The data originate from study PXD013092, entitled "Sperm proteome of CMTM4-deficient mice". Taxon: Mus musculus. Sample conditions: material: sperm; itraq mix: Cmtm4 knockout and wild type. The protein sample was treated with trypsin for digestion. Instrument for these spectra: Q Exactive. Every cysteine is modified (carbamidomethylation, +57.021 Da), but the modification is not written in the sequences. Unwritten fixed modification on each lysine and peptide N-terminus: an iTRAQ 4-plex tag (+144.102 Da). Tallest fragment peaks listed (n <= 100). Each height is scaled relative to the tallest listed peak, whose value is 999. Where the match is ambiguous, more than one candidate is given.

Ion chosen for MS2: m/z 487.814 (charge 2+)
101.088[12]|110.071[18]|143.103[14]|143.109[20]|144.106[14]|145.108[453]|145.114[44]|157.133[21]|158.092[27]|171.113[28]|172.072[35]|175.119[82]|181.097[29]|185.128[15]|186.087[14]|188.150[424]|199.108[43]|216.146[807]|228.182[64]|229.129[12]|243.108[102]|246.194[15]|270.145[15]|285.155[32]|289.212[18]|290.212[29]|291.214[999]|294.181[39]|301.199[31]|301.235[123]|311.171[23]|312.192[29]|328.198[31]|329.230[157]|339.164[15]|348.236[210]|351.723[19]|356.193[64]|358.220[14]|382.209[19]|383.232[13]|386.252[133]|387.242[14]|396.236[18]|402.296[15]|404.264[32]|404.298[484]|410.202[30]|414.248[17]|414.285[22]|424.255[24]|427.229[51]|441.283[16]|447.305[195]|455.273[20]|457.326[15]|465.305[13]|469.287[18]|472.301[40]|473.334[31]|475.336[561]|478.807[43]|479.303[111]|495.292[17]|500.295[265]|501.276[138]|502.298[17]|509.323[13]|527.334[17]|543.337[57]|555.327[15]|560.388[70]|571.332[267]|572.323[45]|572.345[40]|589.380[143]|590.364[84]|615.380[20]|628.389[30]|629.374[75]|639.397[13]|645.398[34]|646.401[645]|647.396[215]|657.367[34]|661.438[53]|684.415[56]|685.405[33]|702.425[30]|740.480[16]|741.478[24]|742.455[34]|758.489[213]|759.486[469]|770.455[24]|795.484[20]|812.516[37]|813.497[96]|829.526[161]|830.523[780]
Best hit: AIGNALK (confidence 0.99)
Elemental formula: C38[13C]6H79N11[15N]2O11; Calculated mass: 973.6164 Da; Explained intensity: 65%; Backbone bonds with an ion: 6 of 6; Protein: ATP synthase peripheral stalk subunit d, mitochondrial (Atp5pd, Q9DCX2)
What each peak is:
291.214 → y1
404.298 → y2
475.336 → y3
589.380 → y4
646.401 → y5
759.486 → y6
216.146 → b1
329.230 → b2
386.252 → b3
500.295 → b4
571.332 → b5
684.415 → b6
457.326 → y3-H2O
629.374 → y5-NH3
742.455 → y6-NH3
188.150 → a1
301.235 → a2
472.301 → a4
543.337 → a5
478.807 → precursor-H2O++
479.303 → precursor-NH3++
157.133 → internal AL-CO
158.092 → internal NA-CO
171.113 → internal IG
172.072 → internal GN
185.128 → internal AL
186.087 → internal NA
243.108 → internal GNA
285.155 → internal IGN
356.193 → internal IGNA
145.108 → whole tag